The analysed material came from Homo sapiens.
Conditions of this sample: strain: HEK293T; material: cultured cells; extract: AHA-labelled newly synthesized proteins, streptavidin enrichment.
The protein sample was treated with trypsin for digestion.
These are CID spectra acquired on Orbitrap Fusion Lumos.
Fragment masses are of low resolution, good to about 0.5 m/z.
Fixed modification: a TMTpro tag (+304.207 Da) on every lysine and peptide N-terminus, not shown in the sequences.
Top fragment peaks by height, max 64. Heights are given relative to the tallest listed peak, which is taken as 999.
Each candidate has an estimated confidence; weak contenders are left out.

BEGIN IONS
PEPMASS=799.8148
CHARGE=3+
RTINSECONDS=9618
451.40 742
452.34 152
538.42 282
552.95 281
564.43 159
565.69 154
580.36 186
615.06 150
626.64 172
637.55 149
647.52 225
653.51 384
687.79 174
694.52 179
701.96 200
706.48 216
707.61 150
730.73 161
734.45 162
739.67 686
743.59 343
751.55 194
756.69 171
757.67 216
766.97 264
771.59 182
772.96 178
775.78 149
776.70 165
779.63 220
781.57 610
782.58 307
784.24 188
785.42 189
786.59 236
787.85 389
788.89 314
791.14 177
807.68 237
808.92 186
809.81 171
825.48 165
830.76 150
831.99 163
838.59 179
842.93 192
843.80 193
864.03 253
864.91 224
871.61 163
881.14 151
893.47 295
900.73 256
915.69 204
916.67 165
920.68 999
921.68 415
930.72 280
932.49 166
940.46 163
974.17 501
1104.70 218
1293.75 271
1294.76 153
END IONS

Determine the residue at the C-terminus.
K = lysine.

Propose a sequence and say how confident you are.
{"IYLILPEFPLLQDSK": "99%"}

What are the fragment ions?
y1 451.40; y2 538.42; y3 653.51; y4 781.57; y7 1104.70; y7²⁺ 552.95; y8²⁺ 626.64; y10²⁺ 739.67; b3 694.52; b4 807.68; b5 920.68; b8 1293.75; b8²⁺ 647.52; b13²⁺ 930.72; b14²⁺ 974.17; b10-H2O²⁺ 743.59; a4 779.63; y1 13C 452.34; y4 13C 782.58; b5 13C 921.68; b8 13C 1294.76